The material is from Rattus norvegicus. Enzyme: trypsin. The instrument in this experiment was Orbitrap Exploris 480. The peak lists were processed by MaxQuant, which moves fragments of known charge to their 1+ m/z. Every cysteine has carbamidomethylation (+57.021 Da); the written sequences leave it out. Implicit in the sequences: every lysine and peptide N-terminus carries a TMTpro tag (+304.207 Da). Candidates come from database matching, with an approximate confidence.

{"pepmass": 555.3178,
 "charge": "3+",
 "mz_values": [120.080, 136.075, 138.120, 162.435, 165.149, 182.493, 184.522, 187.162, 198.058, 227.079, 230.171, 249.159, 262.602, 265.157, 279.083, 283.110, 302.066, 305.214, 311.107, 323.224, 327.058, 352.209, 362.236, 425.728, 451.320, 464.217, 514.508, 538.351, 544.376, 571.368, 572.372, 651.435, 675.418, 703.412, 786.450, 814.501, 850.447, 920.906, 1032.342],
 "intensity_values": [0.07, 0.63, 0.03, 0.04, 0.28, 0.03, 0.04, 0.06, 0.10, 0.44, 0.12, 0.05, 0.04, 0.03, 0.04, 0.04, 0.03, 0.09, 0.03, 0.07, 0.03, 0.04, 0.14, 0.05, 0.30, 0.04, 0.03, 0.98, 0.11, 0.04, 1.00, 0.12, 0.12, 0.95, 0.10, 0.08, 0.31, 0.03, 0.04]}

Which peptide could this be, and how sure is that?
1) GPLMM[Oxidation]YISK (confident)

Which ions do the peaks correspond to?
451.320 (y(1)); 538.351 (y(2)); 651.435 (y(3)); 814.501 (y(4)); 362.236 (b(1)); 572.372 (b(3)); 703.412 (b(4)); 850.447 (b(5)); 786.450 (b(5)-CH4SO); 544.376 (a(3)); 675.418 (a(4)); 279.083 (MM[Oxidation] internal); 283.110 (M[Oxidation]Y-CO internal); 311.107 (M[Oxidation]Y internal); 136.075 (imm Y); 305.214 (intact tag)